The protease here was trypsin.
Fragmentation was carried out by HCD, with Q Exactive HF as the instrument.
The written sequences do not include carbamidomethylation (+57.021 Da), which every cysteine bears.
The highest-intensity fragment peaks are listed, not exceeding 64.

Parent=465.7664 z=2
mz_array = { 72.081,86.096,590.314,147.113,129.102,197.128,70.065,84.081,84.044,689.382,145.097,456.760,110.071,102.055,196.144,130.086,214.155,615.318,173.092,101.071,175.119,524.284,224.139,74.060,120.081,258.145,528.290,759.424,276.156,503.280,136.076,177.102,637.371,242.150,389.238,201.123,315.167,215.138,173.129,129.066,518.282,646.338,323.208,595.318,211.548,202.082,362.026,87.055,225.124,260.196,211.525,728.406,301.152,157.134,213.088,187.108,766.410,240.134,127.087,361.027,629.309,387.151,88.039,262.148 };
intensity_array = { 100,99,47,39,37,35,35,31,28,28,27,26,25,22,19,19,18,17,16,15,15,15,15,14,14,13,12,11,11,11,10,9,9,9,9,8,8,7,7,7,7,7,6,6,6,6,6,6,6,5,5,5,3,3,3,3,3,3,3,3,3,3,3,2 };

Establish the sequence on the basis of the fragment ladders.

The precursor sits at m/z 465.7664 with charge 2+, so the neutral mass is 929.518 Da.

y ladder, starting at 19.018 for water plus a proton, read from the C-terminus:
y1 147.113: +128.095 = K
y2 276.156: +129.043 = E
y3 389.238: +113.082 = L/I
y4 503.280: +114.042 = N
y5 590.314: +87.034 = S
y6 689.382: +99.068 = V
Final y -> MH+: 241.14 = maybe L/I + Q; order not shown

Partial sequence: <gap 241.14>VSNLEK. L stands for leucine or isoleucine, which have the same mass.

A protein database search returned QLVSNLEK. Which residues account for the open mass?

The gap of 241.14 is QL, calculated 241.143.
The whole peptide comes to 929.518 Da, against 929.518 measured.

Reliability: confident
What each peak is:
72.08	V immonium
86.10	L/I immonium
590.31	y5
147.11	y1
129.10	y1-H2O
84.08	K-NH3 immonium
84.04	E-H2O immonium
689.38	y6
456.76	precursor-H2O 2+
102.06	E immonium
130.09	y1-NH3
214.16	a2
101.07	a1
524.28	b5-H2O
224.14	b2-H2O
258.15	y2-H2O
276.16	y2
503.28	y4
637.37	b6-H2O
242.15	b2
389.24	y3
315.17	internal SNL
323.21	b3-H2O
202.08	internal SN
87.06	N immonium
225.12	b2-NH3
301.15	internal VSN
187.11	internal VS
766.41	b7-H2O